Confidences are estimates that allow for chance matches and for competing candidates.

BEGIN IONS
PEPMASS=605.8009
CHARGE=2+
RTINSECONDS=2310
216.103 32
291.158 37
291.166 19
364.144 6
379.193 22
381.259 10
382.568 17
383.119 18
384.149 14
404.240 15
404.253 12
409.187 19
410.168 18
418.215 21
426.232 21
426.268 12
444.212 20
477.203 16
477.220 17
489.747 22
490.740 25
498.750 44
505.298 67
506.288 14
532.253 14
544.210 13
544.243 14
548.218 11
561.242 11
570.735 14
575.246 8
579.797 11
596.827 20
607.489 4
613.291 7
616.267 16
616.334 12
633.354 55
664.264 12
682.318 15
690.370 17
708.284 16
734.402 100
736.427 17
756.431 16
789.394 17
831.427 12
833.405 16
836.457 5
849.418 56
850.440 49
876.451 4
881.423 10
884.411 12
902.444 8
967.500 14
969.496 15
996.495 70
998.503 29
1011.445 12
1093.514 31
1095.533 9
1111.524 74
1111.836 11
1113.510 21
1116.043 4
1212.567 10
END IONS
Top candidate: VDFDTQTISGK
Match probability: 99%
Close rivals: none
Modified residues: none | Elemental formula: C52H83N13O20 | Precursor mass error: -0.4 ppm | Share of listed intensity explained: 42% | Bond coverage: 8 of 10 | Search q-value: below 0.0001 | Measured neutral mass: 1209.587 Da
Peak labels: y3 at 291.166; y4 at 404.253; y5 at 505.298; y6 at 633.354; y7 at 734.402; y8 at 849.418; y9 at 996.495; y9^2 at 498.750; y10 at 1111.524; b4 at 477.203; y6-17 at 616.334; y8-18 at 831.427; y9-18^2 at 489.747; y10-18 at 1093.514

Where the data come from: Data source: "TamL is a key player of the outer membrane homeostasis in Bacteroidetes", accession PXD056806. Organism(s): Flavobacterium johnsoniae. Experimental condition: medium: CYE medium. Proteins were proteolysed with trypsin. Analysis was carried out on timsTOF Pro.